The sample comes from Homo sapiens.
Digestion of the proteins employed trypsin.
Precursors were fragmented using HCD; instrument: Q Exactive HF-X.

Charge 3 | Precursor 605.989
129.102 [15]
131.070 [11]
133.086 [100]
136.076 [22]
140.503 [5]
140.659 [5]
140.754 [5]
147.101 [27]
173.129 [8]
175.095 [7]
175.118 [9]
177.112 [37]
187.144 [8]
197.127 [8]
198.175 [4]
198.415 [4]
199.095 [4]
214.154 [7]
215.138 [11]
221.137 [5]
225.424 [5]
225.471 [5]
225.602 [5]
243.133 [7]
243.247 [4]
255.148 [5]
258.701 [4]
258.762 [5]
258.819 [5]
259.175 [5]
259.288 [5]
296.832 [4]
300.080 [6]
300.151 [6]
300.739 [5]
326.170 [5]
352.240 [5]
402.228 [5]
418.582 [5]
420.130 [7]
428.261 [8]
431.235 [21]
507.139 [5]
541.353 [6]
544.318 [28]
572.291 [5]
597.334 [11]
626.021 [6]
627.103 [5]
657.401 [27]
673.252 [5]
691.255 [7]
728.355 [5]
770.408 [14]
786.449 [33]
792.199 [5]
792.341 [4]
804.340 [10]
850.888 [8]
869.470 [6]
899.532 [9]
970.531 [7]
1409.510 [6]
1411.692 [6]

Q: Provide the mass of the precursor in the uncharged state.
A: It is 1814.945 Da, since (m/z − 1.00728) × 3 gives that value.

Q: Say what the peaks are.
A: 175.12 is y1, 431.24 is y3, 544.32 is y4, 657.40 is y5, 786.45 is y6, 899.53 is y7, 215.14 is b2, 691.26 is b6, 804.34 is b7, 197.13 is b2-H2O, 326.17 is b3-H2O, 673.25 is b6-H2O, 187.14 is a2

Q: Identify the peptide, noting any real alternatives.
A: {"LTEECDLLIEIIQQR": 0.99}

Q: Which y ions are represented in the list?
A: y1, y3, y4, y5, y6 and y7.